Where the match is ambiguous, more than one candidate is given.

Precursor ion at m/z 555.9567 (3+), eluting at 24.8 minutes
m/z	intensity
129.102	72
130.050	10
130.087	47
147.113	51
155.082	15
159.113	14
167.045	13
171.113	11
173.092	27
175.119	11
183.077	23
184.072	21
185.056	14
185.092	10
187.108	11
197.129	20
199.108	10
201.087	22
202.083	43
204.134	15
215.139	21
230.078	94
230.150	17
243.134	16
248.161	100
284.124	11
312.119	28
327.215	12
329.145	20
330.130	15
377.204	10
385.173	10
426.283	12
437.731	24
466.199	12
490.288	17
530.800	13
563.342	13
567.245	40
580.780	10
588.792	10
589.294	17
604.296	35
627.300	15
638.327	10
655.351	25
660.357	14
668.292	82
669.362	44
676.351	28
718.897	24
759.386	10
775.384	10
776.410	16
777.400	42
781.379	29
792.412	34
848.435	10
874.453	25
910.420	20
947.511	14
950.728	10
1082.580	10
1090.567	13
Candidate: NDVGLRHPTGELETK
Conf.: 0.99
Elemental formula: C70H116N22O25
Precursor mass error: +0.0 ppm
Intensity explained: 61%
Order not shown by the fragments: G4-R6, G10-E11
Ions assigned: 147.113: y1 +K; 248.161: y2 +T; 377.204: y3 +E; 490.288: y4 +L; 676.351: y6 +GE; 777.400: y7 +T; 874.453: y8 +P; 437.731: y8++; 669.362: y12++; 718.897: y13++ +V; 776.410: y14++ +D; 230.078: b2 +ND; 329.145: b3 +V; 655.351: b6 +GLR; 792.412: b7 +H; 588.792: b11++; 129.102: y1-H2O; 130.087: y1-NH3; 230.150: y2-H2O; 759.386: y7-H2O; 660.357: y12-H2O++; 312.119: b3-NH3; 638.327: b6-NH3; 775.384: b7-NH3; 202.083: a2; 171.113: int GL; 199.108: int PT; 215.139: int EL-CO; 243.134: int EL; 327.215: int GLR; 385.173: int PTGE; 426.283: int VGLR; 627.300: int PTGELE
Probable second peptide in the scan: EAEITTM[Oxidation]DGK (2+), giving 201.087: b2; 204.134: y2; 330.130: b3; 466.199: y4; 567.245: y5; 668.292: y6; 781.379: y7; 910.420: y8

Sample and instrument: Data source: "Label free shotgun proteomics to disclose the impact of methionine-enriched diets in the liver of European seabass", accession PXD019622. This sample is of Dicentrarchus labrax origin. Sample conditions: material: liver; time: 85 days of feeding. Protein cleavage by trypsin. Data acquired on Q Exactive.